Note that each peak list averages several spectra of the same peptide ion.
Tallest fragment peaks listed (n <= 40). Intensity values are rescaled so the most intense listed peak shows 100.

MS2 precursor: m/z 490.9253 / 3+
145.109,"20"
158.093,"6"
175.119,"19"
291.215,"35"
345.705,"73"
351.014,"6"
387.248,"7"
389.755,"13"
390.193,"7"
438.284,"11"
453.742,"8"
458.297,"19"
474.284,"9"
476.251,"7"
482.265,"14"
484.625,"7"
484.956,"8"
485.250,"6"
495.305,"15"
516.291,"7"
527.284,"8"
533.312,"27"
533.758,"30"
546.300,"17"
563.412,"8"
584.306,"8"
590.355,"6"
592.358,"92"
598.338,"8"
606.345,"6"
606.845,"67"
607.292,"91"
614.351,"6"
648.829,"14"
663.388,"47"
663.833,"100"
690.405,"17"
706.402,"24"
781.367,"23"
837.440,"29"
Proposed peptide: [+144.1021]-LFC[+57.0215]TDK[+144.1021]NER
Confidence in the match: almost certain
Lower-ranked matches: none in contention
Chemical formula: C57[13C]6H103N17[15N]2O19S
Calculated mass: 1469.7540 Da
Intensity explained: 36%
Bond coverage: 7 of 8
Order not shown by the fragments: T4-D5
Labelled peaks: 175.119 -> y1+ +R, 690.405 -> y4+ +K[+144.1021]NE, 345.705 -> y4++, 453.742 -> y6++ +TD, 533.758 -> y7++ +C[+57.0215], 607.292 -> y8++ +F, 781.367 -> b5+, 527.284 -> b6++ +K[+144.1021], 584.306 -> b7++ +N, 648.829 -> b8++ +E, 158.093 -> y1-NH3+, 387.248 -> b2-H2O+, 485.250 -> prec-NH3+++, 516.291 -> int. K[+144.1021]NE, 145.109 -> cleaved tag

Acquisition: Sample: Plasmodium falciparum. MS2 fragmentation method: HCD.